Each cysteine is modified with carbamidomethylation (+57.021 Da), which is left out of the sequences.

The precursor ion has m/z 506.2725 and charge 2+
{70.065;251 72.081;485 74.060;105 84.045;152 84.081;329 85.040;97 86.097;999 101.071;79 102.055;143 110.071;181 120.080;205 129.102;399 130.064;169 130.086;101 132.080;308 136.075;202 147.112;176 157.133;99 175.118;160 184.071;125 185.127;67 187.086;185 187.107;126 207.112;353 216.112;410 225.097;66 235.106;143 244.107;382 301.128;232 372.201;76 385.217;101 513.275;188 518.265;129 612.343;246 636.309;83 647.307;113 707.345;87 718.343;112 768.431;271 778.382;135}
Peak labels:
- y1, 147.112
- y3, 385.217
- y5, 513.275
- y6, 612.343
- y8, 768.431
- b2, 244.107
- b3, 301.128
- y1-H2O, 129.102
- y1-NH3, 130.086
- a2, 216.112
- Imm-V, 72.081
- Imm-T, 74.060
- Imm-K-NH3, 84.081
- Imm-H, 110.071
Putative peptide: GWGVVGAHTK
Probability correct: 99%
Competing matches: n/a
PTMs: none | Molecular formula: C46H70N14O12 | Calculated mass: 1010.5298 Da | Mass error: +0.7 ppm | From protein: Peptidoglycan recognition protein 5 (pglyrp5, A0A671V1U8) | Protein's organism: Sparus aurata

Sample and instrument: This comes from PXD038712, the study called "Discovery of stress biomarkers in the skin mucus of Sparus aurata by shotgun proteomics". Taxonomy: Sparus aurata. Sample conditions: material: skin mucus; treatment: hypoxia. The digestion used trypsin. Mass spectrometer used: Q Exactive.